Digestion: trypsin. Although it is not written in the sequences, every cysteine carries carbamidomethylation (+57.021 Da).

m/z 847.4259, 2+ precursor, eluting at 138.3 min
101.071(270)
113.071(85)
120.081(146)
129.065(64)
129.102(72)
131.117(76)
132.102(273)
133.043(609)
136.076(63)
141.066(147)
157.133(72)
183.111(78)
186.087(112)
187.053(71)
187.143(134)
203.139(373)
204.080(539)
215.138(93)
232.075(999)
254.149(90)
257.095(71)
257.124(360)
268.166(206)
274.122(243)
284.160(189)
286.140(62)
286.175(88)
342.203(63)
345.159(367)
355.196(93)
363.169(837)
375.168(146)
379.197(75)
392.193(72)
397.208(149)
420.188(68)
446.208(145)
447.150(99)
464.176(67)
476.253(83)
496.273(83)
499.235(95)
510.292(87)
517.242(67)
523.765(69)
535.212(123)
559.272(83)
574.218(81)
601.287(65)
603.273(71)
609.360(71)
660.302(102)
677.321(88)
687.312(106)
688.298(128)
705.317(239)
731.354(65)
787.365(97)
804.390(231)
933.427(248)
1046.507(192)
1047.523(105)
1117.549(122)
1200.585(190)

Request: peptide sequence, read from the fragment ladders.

Precursor at m/z 847.4259 and 2+, hence neutral mass 1692.837 Da.

From the C-terminus, the y series, with water plus one proton (19.018) as its origin:
y1 132.102: +113.084 = L/I
y2 203.139: +71.037 = A
y3 363.169: +160.030 = C(+57.02)
y4 476.253: +113.084 = L/I
Delta (MH+ - last y): 1217.59 = a gap, not read here

b series read N-terminus first; origin at a proton (1.007):
b 129.065: +128.058 = a gap that could be Q, or A + G
b 257.124: +128.059 = Q
b 420.188: +163.064 = Y
b 535.212: +115.024 = D
b 705.317: +170.105 = a gap that could be A + V, or G + L/I
b 804.390: +99.073 = V
b 933.427: +129.037 = E
b 1046.507: +113.080 = L/I
b 1117.549: +71.042 = A

Across the two ladders, b 1117.549 to the complement of y 476.253: 101.05 = T

Putting the steps together: (128.058 Da)QYD(170.105 Da)VELATLCAL. This is not a full sequence. L stands for leucine or isoleucine, which have the same mass.

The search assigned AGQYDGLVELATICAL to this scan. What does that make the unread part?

AG weighs 128.059, for the gap of 128.058.
GL weighs 170.106, for the gap of 170.105.
Calculated mass 1692.839 Da; observed 1692.837 Da.

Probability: 99%
Ion assignments:
132.10 y1+
203.14 y2+
363.17 y3+
476.25 y4+
129.07 b2+
257.12 b3+
420.19 b4+
535.21 b5+
705.32 b7+
804.39 b8+
933.43 b9+
1046.51 b10+
1117.55 b11+
345.16 y3-H2O+
574.22 b6-H2O+
687.31 b7-H2O+
688.30 b7-NH3+
787.37 b8-NH3+
1200.59 b12-H2O+
101.07 a2+
392.19 a4+
677.32 a7+
268.17 int LAT-H2O
286.14 int DGL
286.18 int LAT
342.20 int LVE
375.17 int TIC
446.21 int ATIC
464.18 int GQYD
133.04 imm. C(cam)
136.08 imm. Y